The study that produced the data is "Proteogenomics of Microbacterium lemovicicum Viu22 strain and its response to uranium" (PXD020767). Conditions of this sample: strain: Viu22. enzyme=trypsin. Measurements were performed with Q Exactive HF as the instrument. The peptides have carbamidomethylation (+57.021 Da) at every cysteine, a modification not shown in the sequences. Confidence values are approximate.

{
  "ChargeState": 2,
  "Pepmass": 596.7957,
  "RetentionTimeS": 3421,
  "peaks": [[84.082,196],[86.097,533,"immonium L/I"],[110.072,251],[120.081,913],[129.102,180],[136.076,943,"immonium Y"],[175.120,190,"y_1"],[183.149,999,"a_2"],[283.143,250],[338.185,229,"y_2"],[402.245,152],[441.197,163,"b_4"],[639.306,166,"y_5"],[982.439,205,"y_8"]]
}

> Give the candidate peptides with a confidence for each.
PLDDIATEYR (confidence 99%)

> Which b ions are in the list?
b4.

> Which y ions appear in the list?
y1, y2, y5 and y8.

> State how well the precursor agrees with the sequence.
Calculated m/z 596.7959 implies an error of -0.3 ppm.